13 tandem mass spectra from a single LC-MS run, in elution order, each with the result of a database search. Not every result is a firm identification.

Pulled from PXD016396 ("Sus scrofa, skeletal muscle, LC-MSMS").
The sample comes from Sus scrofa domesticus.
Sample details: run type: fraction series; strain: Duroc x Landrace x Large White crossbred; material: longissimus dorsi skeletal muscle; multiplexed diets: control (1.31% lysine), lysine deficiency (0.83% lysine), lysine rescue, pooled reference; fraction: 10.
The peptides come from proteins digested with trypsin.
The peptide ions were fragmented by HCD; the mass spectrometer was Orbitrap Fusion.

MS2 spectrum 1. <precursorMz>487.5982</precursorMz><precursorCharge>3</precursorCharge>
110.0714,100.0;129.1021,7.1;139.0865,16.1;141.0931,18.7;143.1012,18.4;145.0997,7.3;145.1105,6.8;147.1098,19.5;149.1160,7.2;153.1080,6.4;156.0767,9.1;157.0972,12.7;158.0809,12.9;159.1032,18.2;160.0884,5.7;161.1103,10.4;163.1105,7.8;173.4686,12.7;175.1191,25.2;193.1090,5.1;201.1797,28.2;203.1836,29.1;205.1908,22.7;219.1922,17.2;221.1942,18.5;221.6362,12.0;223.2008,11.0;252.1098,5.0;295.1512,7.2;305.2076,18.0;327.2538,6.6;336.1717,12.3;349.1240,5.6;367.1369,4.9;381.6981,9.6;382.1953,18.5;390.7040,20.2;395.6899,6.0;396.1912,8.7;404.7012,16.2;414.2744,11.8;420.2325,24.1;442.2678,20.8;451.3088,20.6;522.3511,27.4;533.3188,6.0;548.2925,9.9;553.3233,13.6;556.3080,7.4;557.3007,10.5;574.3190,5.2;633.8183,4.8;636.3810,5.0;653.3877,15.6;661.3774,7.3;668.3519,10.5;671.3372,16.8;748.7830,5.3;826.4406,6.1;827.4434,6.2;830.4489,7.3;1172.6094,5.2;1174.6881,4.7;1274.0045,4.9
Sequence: (itraq8)-HNN(deam)HMAK(itraq8)
Chance of being right: 70%
Close rivals: (itraq8)-HN(deam)NHMAK(itraq8) (25%)
Too few site-determining ions to place the modification firmly.
Ions assigned (top candidate):
110.07,imm(H)
221.64,b1++
305.21,cleaved tag
336.17,b3++
395.69,b4-H2O++
396.19,b4-NH3++
404.70,b4++
414.27,a1
442.27,b1
451.31,y1
522.35,y2
556.31,b2
653.39,y3
671.34,b3

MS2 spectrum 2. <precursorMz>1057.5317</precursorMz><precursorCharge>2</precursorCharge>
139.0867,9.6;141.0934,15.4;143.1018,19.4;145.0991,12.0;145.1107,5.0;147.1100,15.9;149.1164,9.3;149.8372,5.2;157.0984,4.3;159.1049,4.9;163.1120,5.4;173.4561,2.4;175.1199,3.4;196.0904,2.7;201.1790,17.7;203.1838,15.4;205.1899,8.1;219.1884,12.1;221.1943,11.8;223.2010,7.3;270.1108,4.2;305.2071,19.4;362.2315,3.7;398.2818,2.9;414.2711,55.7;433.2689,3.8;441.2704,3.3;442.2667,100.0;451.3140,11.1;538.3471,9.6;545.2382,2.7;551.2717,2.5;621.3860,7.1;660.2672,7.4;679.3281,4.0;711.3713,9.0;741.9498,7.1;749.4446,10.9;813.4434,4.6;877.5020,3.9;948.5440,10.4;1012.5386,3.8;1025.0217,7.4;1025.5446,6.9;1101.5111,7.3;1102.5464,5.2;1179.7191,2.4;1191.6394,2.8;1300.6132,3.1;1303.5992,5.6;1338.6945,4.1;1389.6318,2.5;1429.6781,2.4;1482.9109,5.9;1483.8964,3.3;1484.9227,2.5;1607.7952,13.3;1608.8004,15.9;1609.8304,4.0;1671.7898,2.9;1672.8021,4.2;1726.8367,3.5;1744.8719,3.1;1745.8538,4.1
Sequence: (itraq8)-HPGDFGADAQGAM(ox)SK(itraq8) as its M+1 isotope
Chance of being right: 99%
Calculated monoisotopic mass: 2112.0520 Da | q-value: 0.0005
Ions assigned:
414.27,a1
442.27,b1
451.31,y1
538.35,y2
551.27,b8++
621.39,y3-CH4SO
679.33,b11++
711.37,b4
749.44,y5-CH4SO
813.44,y5
877.50,y6-CH4SO
948.54,y7-CH4SO
1012.54,y7
1101.51,b8
1300.61,b10
1338.69,y11-CH4SO
1607.80,y14-CH4SO
1608.80,y14-CH4SO isotope
1671.79,y14
1672.80,y14 isotope

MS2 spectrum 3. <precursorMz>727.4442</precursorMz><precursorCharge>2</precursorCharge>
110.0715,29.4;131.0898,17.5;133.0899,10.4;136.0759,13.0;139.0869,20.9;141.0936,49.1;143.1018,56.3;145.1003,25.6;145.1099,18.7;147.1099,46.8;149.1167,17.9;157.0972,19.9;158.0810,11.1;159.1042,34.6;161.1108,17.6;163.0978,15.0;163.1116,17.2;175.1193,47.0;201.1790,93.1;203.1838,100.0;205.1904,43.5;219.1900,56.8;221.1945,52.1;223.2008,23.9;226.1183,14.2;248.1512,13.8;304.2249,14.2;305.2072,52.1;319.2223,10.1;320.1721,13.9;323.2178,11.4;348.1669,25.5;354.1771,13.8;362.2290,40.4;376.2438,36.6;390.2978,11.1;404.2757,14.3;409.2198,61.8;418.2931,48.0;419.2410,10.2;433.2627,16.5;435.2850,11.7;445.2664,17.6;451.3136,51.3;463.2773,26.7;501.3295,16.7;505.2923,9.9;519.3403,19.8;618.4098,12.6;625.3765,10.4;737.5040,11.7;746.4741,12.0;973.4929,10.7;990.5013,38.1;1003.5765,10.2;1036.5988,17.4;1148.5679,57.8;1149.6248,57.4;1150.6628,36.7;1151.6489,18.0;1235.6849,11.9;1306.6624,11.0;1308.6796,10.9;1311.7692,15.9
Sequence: (itraq8)-LTRAQEK(itraq8)
Chance of being right: 35%
Close rivals: (itraq8)-LTVQEQK(itraq8) (15%)
The evidence is split between these peptides.
Ions assigned (top candidate):
390.30,a1
418.29,b1
451.31,y1
501.33,b2-H2O
519.34,b2
746.47,b4
1003.58,b6
1036.60,y6

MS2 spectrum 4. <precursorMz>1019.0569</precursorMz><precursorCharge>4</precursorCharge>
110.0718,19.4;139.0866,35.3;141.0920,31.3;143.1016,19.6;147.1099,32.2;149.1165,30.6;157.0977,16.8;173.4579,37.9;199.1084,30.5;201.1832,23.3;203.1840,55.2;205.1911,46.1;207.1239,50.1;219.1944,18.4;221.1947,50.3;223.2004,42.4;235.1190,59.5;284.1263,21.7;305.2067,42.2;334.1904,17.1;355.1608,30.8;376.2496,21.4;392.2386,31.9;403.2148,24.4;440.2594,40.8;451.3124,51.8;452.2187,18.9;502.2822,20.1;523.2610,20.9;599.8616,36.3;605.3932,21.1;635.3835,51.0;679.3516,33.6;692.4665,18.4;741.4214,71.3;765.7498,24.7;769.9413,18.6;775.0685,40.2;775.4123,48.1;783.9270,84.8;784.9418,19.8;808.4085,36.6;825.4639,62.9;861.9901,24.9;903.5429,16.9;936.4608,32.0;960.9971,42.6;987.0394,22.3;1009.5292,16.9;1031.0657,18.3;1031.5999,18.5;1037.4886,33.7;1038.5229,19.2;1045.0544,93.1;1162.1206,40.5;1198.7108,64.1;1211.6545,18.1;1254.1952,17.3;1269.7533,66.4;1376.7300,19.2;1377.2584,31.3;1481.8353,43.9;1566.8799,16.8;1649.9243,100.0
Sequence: (itraq8)-STGEEQTPK(itraq8)PQEPAPHVPAPDAPAASK(itraq8)PAPR as its M+2 isotope
Chance of being right: 99%
Calculated monoisotopic mass: 4070.1953 Da | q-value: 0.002
Ions assigned:
110.07,imm(H)
199.11,int. TP
207.12,int. PH-CO
235.12,int. PH
355.16,int. PQE
392.24,b1
440.26,y4
599.86,y9++
635.38,y10++
679.35,b4
741.42,y12++
775.07,b16+++
775.41,b9-NH3++
783.93,b9++
808.41,b5
825.46,y14++
936.46,b6
961.00,b12++
1009.53,b13++
1037.49,b7
1045.05,b14++
1162.12,b16++
1198.71,y9
1211.65,b17++
1269.75,y10
1481.84,y12
1566.88,b9
1649.92,y14

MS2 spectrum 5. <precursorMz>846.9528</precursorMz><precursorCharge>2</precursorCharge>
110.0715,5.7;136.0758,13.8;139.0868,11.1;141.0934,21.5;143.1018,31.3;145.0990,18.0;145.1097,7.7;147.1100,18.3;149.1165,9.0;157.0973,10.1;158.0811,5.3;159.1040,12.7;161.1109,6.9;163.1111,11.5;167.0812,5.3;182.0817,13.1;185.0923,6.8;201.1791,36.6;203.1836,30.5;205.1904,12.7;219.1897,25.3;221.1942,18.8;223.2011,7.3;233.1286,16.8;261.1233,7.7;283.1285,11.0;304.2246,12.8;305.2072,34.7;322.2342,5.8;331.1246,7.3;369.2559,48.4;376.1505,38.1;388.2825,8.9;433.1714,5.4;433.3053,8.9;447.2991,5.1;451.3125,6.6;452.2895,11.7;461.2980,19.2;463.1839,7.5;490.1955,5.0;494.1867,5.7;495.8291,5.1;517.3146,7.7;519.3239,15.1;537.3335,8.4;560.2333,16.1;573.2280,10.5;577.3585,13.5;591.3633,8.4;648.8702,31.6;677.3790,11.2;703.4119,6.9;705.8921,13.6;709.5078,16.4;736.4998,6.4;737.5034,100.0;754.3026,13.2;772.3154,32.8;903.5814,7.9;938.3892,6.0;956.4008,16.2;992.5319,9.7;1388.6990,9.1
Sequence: (itraq8)-K(itraq8)PSPYDGGTY
Chance of being right: 99%
Calculated monoisotopic mass: 1691.8980 Da | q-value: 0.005
Ions assigned:
136.08,imm(Y)
182.08,y1
283.13,y2
331.12,int. DGGT
376.15,int. PYD
433.17,int. PYDG
463.18,int. SPYD
490.20,int. PYDGG
494.19,y5-H2O
560.23,int. PSPYD
591.36,b5++
648.87,b6++
677.38,b7++
705.89,b8++
709.51,a1
737.50,b1
754.30,y7-H2O
772.32,y7
903.58,b3-H2O
938.39,y9-H2O
956.40,y9

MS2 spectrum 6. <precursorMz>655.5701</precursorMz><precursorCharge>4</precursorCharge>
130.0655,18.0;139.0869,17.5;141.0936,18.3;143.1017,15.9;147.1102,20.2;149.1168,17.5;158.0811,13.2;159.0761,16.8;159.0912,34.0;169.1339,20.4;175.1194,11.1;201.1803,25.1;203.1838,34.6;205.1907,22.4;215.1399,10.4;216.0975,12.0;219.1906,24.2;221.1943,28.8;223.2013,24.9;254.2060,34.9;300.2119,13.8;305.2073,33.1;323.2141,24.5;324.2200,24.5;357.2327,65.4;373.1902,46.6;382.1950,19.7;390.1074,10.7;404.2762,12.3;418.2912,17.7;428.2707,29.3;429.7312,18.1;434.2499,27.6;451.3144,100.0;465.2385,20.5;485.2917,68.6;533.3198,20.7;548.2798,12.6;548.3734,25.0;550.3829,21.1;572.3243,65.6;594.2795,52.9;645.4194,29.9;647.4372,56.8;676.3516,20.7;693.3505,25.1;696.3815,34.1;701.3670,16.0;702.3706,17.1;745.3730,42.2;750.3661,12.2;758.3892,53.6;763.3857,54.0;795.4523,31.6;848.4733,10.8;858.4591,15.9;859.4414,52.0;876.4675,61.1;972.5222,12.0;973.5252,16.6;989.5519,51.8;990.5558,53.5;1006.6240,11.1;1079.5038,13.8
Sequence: (itraq8)-C(cam)EVGTNNWSQC(cam)NDTPVK(itraq8) as its M+2 isotope
Chance of being right: 95%
Calculated monoisotopic mass: 2616.2522 Da | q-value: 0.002
Ions assigned:
159.09,imm(W)
305.21,cleaved tag
324.22,y3++
451.31,y1
465.24,b1
550.38,y2
594.28,b2
647.44,y3
693.35,b3
750.37,b4
1079.50,b7

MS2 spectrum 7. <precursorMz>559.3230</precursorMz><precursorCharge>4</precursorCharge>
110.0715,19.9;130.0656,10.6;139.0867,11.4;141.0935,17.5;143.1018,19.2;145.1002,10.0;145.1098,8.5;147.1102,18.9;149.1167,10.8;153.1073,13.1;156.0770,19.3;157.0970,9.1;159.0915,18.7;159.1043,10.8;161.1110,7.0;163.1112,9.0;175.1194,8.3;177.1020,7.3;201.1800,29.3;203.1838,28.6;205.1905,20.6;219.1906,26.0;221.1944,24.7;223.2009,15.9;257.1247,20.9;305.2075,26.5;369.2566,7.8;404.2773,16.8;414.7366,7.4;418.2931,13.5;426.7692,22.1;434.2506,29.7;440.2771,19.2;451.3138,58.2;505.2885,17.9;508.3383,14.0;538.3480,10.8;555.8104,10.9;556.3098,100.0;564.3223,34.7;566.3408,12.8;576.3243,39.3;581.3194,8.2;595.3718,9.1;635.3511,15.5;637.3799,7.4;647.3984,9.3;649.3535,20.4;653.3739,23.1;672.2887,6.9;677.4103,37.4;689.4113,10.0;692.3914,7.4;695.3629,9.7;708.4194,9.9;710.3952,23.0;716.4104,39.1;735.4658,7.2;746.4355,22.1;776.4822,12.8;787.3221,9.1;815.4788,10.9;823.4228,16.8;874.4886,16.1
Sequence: (itraq8)-K(itraq8)DGSDWILN(deam)GSK(itraq8) as its M+1 isotope
Chance of being right: 75%
Close rivals: (itraq8)-K(itraq8)DGSDWILNGSK(itraq8) as its M+2 isotope (15%)
Either deamidation, or the instrument picked a heavier isotope.
Ions assigned (top candidate):
159.09,imm(W)
369.26,b1++
426.77,b2++
451.31,y1
538.35,y2
556.31,b5++
595.37,y3
649.35,b6++
692.39,y4-H2O
710.40,y4

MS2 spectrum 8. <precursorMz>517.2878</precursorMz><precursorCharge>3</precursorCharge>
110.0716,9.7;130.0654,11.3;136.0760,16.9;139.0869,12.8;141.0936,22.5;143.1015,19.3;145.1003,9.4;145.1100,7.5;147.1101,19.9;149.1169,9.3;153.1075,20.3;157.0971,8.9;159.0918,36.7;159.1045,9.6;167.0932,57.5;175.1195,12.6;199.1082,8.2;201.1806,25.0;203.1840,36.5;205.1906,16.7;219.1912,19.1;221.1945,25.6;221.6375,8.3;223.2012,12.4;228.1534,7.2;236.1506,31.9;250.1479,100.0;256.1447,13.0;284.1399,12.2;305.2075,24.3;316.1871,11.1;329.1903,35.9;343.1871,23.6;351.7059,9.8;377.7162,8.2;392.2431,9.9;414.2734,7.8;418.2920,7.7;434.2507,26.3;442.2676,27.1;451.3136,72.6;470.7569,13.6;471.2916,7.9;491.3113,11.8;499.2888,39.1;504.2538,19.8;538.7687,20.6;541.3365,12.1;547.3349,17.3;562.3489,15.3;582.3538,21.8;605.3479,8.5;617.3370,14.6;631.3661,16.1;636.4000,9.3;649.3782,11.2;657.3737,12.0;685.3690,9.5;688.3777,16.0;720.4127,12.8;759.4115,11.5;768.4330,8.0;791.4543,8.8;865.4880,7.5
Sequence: (itraq8)-SVASAAAALSQNR
Chance of being right: 90%
Calculated monoisotopic mass: 1548.8527 Da | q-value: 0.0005
Ions assigned:
175.12,y1
392.24,b1
491.31,b2
504.25,y4
562.35,b3
617.34,y5
631.37,b4-H2O
649.38,b4
688.38,y6
720.41,b5
759.41,y7
791.45,b6

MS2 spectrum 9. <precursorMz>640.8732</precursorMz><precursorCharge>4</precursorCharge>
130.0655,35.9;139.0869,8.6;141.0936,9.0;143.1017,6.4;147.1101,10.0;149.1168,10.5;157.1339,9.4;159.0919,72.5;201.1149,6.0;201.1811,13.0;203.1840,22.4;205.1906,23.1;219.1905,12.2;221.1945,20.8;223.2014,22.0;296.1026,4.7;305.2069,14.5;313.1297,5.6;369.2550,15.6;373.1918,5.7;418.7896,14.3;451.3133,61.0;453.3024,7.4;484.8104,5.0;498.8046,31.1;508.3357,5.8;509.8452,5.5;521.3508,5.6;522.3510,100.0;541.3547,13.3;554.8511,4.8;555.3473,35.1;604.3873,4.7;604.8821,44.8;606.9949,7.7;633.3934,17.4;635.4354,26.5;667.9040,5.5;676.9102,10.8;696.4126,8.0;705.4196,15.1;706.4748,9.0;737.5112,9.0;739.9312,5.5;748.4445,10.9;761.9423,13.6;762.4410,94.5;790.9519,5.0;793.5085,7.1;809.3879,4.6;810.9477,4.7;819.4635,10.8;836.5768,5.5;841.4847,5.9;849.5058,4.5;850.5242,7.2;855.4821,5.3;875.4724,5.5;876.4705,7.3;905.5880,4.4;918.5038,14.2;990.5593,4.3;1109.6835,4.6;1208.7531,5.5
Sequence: (itraq8)-K(itraq8)VC(cam)IVGSGNWGSAIAK(itraq8) as its M+1 isotope
Chance of being right: 99%
Calculated monoisotopic mass: 2558.4771 Da | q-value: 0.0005
Ions assigned:
159.09,imm(W)
369.26,b1++
418.79,b2++
451.31,y1
498.80,b3++
522.35,y2
555.35,b4++
604.88,b5++
633.39,b6++
635.44,y3
667.90,b7-H2O++
676.91,b7++
696.41,b8-H2O++
705.42,b8++
706.47,y4
737.51,b1
762.44,b9++
793.51,y5
836.58,b2
850.52,y6
855.48,b10++
875.47,b11-NH3++
918.50,b12-H2O++
1109.68,b4
1208.75,b5

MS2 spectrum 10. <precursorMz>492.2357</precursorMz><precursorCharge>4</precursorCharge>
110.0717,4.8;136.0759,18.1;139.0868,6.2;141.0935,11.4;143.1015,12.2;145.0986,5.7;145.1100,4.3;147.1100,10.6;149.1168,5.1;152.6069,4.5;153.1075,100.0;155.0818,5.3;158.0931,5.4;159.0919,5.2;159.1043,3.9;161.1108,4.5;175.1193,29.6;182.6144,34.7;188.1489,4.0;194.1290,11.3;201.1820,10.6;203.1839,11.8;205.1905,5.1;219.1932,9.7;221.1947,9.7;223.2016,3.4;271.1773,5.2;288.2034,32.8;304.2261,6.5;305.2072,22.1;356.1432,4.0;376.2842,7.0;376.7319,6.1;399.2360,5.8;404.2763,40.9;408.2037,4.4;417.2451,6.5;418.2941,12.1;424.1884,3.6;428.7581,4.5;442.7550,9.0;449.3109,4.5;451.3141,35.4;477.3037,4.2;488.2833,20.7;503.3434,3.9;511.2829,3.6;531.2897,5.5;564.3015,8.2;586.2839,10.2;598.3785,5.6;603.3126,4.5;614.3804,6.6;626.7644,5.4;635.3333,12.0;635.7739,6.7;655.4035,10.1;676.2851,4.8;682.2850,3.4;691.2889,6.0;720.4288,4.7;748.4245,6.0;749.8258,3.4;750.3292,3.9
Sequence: (itraq8)-VVESMQSM(ox)LDAEIR + a potassium ion in place of a proton (+37.956 Da) (site open)
Chance of being right: 30%
Close rivals: (itraq8)-VVESM(ox)QSMLDAEIR with a potassium ion in place of a proton (+37.956 Da) (unlocalised) (10%)
Too few site-determining ions to place the modification firmly.
Ions assigned (top candidate):
158.09,y1-NH3
175.12,y1
271.18,y2-NH3
288.20,y2
376.28,a1
399.24,y3-H2O
404.28,b1
417.25,y3
488.28,y4
503.34,b2
614.38,b3-H2O

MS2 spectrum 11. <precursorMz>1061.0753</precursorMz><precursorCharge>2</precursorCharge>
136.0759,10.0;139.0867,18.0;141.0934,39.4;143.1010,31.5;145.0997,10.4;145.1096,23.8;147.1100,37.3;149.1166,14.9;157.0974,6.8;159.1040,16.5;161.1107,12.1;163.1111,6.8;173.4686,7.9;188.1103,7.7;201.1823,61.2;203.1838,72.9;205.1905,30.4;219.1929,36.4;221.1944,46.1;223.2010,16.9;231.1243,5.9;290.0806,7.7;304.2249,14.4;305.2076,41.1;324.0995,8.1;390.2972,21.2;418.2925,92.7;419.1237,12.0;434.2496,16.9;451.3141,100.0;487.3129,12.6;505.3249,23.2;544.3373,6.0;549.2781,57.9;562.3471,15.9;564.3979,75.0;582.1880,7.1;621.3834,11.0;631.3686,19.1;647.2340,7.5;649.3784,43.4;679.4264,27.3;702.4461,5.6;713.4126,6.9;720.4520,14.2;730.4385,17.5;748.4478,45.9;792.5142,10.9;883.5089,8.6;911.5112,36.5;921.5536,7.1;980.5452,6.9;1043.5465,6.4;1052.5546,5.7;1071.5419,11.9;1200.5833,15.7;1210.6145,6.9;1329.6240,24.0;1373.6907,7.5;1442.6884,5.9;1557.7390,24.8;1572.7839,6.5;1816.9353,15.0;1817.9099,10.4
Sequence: (itraq8)-LSGSVYC(cam)EEIDIK(itraq8)
Chance of being right: 99%
Calculated monoisotopic mass: 2120.1285 Da | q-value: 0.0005
Ions assigned:
136.08,imm(Y)
290.08,int. C(cam)E
324.10,int. YC(cam)
390.30,a1
418.29,b1
419.12,int. C(cam)EE
451.31,y1
487.31,b2-H2O
505.32,b2
544.34,b3-H2O
562.35,b3
564.40,y2
582.19,int. YC(cam)EE
621.38,a4
631.37,b4-H2O
649.38,b4
679.43,y3
720.45,a5
730.44,b5-H2O
748.45,b5
792.51,y4
911.51,b6
921.55,y5
1043.55,a7
1052.55,prec-NH3++
1071.54,b7
1200.58,b8
1210.61,y7
1329.62,b9
1373.69,y8
1442.69,b10
1557.74,b11

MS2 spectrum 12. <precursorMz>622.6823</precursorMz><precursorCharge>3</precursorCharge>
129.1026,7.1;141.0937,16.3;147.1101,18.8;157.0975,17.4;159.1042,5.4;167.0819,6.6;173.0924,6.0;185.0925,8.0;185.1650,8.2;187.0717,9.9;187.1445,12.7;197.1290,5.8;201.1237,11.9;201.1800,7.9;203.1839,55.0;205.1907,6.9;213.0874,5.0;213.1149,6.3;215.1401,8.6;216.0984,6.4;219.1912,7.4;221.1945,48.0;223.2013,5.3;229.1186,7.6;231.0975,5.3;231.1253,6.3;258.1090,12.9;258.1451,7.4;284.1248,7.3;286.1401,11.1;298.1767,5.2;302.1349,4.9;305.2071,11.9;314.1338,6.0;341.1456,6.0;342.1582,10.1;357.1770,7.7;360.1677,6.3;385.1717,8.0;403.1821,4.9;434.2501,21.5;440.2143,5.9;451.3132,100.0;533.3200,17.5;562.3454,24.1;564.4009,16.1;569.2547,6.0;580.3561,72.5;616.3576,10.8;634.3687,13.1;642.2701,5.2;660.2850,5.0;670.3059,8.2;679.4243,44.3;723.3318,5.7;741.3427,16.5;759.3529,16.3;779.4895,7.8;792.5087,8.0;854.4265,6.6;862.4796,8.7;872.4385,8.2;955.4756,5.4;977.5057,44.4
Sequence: VGEATETALTTLVEK(itraq8)
Chance of being right: 99%
Calculated monoisotopic mass: 1865.0300 Da | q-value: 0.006
Ions assigned:
129.10,a2
157.10,b2
173.09,int. AT
187.07,int. GE
187.14,int. LT-CO
197.13,int. LT-H2O
201.12,int. VE-CO
213.09,int. TE-H2O
215.14,int. LT
229.12,int. VE
231.10,int. TE
258.11,int. GEA
258.15,a3
284.12,int. EAT-H2O
286.14,b3
302.13,int. EAT
357.18,b4
403.18,int. ATET
440.21,b5-H2O
451.31,y1
562.35,y2-H2O
569.25,b6-H2O
580.36,y2
670.31,b7-H2O
679.42,y3
741.34,b8-H2O
759.35,b8
792.51,y4
854.43,b9-H2O
872.44,b9
955.48,b10-H2O

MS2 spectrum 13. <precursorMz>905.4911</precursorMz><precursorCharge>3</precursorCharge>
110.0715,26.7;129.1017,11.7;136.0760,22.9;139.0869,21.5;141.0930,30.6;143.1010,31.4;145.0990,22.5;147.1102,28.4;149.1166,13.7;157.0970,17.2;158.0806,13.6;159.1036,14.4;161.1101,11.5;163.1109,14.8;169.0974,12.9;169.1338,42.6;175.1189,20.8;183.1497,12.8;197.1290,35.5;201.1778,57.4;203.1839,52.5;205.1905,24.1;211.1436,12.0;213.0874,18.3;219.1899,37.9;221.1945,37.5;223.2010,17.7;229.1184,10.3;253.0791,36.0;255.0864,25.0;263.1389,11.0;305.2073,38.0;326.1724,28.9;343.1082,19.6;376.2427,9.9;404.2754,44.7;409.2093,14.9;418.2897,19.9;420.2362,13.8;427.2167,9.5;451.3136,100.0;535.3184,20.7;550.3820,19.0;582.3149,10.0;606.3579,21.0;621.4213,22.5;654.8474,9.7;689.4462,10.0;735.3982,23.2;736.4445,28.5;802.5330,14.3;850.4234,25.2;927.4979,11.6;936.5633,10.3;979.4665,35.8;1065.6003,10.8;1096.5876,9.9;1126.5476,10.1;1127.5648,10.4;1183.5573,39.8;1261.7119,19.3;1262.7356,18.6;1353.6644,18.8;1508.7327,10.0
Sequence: (itraq8)-VMAEN(deam)EFGIGVPVETVDAVK(itraq8) as its M+1 isotope
Chance of being right: 90%
Calculated monoisotopic mass: 2712.4505 Da
Ions assigned:
404.28,b1
427.22,int. PVET
451.31,y1
535.32,b2
550.38,y2
606.36,b3
621.42,y3
735.40,b4
736.44,y4
850.42,b5
936.56,y6
979.47,b6
1065.60,y7
1126.55,b7
1183.56,b8
1261.71,y9
1353.66,b10